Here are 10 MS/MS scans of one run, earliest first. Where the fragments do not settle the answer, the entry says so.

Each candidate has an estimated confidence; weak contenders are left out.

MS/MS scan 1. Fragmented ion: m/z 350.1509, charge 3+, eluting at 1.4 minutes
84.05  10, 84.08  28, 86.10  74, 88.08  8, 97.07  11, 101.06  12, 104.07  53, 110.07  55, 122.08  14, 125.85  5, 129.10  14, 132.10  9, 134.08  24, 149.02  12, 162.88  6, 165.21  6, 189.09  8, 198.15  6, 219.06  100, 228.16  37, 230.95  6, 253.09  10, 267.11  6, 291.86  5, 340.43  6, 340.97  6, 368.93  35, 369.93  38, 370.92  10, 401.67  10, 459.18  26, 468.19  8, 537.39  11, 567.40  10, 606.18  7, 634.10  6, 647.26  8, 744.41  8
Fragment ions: -
Top hit: unknown

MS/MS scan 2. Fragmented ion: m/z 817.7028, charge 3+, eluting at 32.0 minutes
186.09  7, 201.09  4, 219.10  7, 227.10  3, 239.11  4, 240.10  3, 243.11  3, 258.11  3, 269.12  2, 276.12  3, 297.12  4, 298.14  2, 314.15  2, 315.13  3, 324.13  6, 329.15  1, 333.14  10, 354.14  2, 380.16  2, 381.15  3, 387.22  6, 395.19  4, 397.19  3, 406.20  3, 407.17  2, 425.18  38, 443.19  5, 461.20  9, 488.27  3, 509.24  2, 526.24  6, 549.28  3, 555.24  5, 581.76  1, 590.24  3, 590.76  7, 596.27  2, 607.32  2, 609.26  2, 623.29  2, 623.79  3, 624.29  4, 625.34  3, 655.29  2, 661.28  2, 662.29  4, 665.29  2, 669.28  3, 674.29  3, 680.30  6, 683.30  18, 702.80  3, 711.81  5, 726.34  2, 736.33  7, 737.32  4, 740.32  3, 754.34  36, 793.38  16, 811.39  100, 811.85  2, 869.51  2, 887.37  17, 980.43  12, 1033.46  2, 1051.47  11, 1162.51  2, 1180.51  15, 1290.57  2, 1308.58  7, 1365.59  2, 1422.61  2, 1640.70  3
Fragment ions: -
Top hit: unknown

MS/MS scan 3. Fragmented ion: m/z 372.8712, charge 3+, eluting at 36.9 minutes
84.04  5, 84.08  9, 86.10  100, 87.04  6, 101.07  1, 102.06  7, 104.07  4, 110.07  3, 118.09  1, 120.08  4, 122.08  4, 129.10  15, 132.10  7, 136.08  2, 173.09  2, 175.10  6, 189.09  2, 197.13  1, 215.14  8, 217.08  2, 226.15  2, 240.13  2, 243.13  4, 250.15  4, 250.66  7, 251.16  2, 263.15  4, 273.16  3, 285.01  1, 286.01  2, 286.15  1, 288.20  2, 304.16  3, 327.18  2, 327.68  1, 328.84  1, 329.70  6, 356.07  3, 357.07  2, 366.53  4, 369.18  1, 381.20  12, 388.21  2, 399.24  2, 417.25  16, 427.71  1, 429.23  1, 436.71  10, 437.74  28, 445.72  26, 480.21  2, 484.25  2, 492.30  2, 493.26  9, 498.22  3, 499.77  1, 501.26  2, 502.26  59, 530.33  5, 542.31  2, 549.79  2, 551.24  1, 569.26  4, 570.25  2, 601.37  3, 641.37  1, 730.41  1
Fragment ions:
- E-H2O immonium, 84.04
- L/I immonium, 86.10
- Q immonium, 101.07
- E immonium, 102.06
- y1, 132.10
- int ES-CO, 189.09
- a2, 215.14
- int ES, 217.08
- b2, 243.13
- y4 2+, 273.16
- int RE, 286.15
- y6 2+, 381.20
- y3-H2O, 399.24
- y3, 417.25
- y7-NH3 2+, 429.23
- y7 2+, 437.74
- b8-H2O 2+, 484.25
- b8 2+, 493.26
- y8 2+, 502.26
Top hit: LELESQREL
Confidence: 15%
Could also be: LERQELESL, probability 10%
More than one peptide fits the precursor and some of the fragments.

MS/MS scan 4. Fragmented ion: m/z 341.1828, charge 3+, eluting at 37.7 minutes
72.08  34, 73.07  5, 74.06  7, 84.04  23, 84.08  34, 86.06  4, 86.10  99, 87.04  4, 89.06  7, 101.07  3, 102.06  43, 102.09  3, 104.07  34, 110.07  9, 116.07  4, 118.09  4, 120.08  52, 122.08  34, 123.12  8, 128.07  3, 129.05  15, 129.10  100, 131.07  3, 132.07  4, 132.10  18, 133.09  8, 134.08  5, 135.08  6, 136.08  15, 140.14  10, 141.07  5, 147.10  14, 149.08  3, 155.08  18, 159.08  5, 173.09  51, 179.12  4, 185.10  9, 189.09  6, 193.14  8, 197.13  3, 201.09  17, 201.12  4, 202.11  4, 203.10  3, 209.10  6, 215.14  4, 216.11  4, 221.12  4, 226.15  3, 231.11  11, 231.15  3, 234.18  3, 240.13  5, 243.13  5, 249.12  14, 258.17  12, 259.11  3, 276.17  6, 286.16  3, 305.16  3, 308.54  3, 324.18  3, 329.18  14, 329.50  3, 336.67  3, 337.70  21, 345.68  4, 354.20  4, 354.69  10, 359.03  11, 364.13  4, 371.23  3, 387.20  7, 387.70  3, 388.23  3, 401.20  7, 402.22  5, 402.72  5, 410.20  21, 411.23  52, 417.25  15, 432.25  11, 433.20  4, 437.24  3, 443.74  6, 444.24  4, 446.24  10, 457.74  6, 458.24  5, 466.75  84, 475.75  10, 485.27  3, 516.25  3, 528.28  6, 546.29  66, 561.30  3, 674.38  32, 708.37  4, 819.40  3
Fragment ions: -
Top hit: unidentified

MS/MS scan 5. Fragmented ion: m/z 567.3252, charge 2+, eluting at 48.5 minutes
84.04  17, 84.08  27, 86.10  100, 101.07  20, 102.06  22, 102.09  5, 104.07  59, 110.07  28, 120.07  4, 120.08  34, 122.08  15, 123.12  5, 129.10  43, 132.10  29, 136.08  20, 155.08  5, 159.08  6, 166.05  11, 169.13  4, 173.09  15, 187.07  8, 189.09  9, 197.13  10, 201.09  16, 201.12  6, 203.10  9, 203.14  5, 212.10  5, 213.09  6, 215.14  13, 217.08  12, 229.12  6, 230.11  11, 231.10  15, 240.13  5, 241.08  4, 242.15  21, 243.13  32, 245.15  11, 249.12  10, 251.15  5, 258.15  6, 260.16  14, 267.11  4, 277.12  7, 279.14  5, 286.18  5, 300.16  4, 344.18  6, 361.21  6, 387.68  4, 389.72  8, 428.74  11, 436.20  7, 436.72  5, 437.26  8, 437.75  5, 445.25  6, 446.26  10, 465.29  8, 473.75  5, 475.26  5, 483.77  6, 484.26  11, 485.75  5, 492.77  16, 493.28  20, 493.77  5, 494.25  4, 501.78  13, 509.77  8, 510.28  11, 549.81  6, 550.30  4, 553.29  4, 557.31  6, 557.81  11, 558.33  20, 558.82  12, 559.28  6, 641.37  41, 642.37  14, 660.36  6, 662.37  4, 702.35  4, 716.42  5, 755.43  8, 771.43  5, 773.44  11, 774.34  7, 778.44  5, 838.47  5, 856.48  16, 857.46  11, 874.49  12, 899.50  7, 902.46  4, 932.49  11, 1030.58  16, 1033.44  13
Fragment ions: -
Top hit: unidentified

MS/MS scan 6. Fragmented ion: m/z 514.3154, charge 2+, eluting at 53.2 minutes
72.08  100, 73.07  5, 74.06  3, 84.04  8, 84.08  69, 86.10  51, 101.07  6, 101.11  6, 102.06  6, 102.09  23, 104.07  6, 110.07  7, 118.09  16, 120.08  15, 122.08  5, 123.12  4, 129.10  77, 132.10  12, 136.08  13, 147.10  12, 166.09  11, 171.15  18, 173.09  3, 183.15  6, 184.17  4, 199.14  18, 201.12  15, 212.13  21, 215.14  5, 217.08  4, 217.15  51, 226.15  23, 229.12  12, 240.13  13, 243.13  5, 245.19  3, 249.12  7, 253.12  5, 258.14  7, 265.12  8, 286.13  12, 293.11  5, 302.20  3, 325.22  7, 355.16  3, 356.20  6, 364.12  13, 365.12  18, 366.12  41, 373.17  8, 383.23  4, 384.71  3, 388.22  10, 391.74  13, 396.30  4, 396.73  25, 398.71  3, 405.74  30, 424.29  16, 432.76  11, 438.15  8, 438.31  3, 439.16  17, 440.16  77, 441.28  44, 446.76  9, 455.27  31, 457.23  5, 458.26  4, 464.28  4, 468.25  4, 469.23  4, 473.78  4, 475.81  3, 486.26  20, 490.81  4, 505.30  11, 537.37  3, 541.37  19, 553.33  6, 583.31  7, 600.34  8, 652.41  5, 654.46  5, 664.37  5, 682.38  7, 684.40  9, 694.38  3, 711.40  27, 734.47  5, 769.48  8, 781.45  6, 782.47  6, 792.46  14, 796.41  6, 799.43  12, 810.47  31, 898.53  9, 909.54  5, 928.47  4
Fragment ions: -
Top hit: unidentified
Several fragments fit a peptide of similar m/z: KEDLPKVVV [z=2] - y1 118.09, y2 217.15, b2 258.14, b3 373.17, b4 486.26, y5 541.37, b5 583.31, y6 654.46, b6 711.40, y7 769.48, b7 810.47, y8 898.53, b8 909.54

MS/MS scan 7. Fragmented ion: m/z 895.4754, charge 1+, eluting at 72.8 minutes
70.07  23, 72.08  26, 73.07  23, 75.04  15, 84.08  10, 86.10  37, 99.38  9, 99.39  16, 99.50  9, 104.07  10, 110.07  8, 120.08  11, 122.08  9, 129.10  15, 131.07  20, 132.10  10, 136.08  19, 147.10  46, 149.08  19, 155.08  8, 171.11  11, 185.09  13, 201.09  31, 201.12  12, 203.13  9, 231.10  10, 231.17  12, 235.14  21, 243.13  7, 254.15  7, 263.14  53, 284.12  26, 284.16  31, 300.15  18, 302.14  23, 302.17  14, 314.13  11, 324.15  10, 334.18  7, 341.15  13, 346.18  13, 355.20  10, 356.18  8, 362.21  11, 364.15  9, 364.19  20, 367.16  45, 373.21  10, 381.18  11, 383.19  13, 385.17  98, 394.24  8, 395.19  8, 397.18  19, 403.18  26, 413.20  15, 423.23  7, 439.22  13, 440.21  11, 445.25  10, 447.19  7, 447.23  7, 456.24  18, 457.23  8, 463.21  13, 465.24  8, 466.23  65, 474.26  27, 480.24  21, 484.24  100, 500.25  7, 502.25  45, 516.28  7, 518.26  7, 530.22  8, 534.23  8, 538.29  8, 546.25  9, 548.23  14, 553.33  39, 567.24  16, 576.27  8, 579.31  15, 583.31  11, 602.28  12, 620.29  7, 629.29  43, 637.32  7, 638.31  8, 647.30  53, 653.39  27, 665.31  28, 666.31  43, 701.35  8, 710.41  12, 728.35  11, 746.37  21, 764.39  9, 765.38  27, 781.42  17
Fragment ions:
- V immonium, 72.08
- L/I immonium, 86.10
- y1, 132.10
- Y immonium, 136.08
- b2, 201.09
- y2, 231.17
- int TTV-H2O, 284.16
- b3, 302.14
- int TTV, 302.17
- int TVY-H2O, 346.18
- int VYV, 362.21
- int TVY, 364.19
- b4-H2O, 385.17
- y3, 394.24
- b4, 403.18
- int TTVY, 465.24
- a5, 474.26
- b5-H2O, 484.24
- b5, 502.25
- a6, 637.32
- b6-H2O, 647.30
- b6, 665.31
- b7-H2O, 746.37
- b7, 764.39
Top hit: AETTVYVI
Confidence: 95%
Could also be: none in contention

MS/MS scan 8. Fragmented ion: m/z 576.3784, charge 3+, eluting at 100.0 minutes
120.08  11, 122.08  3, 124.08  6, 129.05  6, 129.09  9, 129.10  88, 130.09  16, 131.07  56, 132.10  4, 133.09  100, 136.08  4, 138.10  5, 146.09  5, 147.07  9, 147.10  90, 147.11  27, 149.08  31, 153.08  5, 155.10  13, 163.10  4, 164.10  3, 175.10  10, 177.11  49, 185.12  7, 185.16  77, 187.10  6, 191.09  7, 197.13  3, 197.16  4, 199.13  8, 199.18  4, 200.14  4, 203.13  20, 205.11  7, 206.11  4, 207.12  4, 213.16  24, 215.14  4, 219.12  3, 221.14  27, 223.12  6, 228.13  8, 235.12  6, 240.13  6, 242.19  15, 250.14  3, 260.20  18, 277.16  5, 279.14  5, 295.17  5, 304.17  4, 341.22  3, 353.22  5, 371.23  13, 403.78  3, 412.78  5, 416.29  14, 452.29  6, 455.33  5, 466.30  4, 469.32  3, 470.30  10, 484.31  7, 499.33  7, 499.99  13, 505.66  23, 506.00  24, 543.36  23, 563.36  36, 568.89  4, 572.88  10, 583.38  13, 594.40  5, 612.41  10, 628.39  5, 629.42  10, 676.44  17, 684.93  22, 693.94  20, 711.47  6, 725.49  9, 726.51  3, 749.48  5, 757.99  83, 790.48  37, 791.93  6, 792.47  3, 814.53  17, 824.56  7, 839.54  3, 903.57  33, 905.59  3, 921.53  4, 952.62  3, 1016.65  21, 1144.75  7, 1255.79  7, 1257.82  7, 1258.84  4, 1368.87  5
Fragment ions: -
Top hit: no reliable match

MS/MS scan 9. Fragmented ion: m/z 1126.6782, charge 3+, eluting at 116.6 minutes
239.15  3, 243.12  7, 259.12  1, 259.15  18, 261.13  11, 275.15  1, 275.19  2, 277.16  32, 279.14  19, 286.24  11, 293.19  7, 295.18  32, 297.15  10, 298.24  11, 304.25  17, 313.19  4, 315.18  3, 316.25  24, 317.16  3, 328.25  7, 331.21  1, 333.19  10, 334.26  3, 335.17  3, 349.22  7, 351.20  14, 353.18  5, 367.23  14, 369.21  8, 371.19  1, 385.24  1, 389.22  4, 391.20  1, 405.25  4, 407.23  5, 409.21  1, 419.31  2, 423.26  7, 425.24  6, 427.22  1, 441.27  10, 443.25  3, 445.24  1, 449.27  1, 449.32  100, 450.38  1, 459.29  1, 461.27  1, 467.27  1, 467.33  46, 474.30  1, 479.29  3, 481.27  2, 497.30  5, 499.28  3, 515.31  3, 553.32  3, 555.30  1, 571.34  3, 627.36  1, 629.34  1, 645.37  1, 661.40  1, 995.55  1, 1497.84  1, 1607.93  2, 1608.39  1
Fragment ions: -
Top hit: no reliable match

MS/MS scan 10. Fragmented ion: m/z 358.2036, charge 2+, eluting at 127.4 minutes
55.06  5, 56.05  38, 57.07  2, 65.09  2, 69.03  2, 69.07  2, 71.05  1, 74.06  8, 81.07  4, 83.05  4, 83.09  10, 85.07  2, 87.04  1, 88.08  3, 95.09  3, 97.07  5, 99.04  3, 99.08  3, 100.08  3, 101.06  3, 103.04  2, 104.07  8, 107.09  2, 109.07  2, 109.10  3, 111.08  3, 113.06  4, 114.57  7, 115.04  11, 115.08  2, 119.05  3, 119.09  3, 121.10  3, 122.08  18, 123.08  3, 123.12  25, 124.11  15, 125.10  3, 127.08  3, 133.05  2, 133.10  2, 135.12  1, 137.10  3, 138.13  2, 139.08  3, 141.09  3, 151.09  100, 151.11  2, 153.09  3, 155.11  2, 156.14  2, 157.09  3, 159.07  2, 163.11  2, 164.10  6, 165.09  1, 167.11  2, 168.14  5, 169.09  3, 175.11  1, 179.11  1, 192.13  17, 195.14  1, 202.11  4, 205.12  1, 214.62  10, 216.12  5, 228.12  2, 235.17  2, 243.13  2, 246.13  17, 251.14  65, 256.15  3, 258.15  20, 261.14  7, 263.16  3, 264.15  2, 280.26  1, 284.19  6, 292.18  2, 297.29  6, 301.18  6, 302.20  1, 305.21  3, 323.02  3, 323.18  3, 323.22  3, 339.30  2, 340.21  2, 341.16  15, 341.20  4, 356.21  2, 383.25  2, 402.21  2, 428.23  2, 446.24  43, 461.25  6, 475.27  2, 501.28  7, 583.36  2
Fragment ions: -
Top hit: not identified

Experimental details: Taxon: Homo sapiens. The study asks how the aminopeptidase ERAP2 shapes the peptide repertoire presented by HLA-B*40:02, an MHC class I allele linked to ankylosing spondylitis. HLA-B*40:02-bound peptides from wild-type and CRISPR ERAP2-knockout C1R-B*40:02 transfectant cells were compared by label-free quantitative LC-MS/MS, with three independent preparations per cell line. Experimental condition: strain: HMy2.C1R transfected with HLA-B*40:02; material: B lymphoblastoid cells; extract: HLA class I-bound peptides (W6/32 immunoaffinity, acid elution). The peptides under study were measured in the absence of a protease digestion step. Spectra were recorded on Q Exactive using HCD fragmentation.